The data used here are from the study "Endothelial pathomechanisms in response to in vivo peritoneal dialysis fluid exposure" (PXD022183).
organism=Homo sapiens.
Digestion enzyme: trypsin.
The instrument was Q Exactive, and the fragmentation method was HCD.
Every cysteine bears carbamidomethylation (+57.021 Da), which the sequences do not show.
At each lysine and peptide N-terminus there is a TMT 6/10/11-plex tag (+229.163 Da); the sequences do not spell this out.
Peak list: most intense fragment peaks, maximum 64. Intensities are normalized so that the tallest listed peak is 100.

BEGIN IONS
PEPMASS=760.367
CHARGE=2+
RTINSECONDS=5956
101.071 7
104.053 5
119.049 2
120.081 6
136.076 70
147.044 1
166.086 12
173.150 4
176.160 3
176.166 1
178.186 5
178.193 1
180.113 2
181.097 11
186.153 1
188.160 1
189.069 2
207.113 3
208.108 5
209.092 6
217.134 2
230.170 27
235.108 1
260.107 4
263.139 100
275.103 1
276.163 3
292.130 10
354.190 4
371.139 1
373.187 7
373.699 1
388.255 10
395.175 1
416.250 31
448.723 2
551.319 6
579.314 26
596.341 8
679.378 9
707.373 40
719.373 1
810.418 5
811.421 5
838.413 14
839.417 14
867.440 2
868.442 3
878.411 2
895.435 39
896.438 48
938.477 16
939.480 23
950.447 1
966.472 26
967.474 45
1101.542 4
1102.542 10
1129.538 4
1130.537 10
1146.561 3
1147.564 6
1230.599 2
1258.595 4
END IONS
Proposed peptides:
#1 WYQMGAYQPF | near certain
Mods: only the fixed ones; Molecular formula: C71[13C]4H99N14[15N]O17S; Calculated monoisotopic mass: 1518.7169 Da; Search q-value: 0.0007; Species: Homo sapiens; Neutral mass: 1518.719 Da; Order not shown by the fragments: none
Matched peaks: 101.071 = imm. Q, 104.053 = imm. M, 120.081 = imm. F, 136.076 = imm. Y, 166.086 = y1, 189.069 = internal MG, 207.113 = internal AY-CO, 230.170 = intact tag, 235.108 = internal AY, 260.107 = internal QM, 263.139 = y2, 292.130 = internal YQ, 373.187 = y3-H2O, 388.255 = a1, 416.250 = b1, 551.319 = a2, 579.314 = b2, 679.378 = a3, 707.373 = b3, 810.418 = a4, 811.421 = a4 M+1, 838.413 = b4, 839.417 = b4 M+1, 867.440 = a5, 878.411 = b5-NH3, 895.435 = b5, 938.477 = a6, 966.472 = b6, 1101.542 = a7, 1129.538 = b7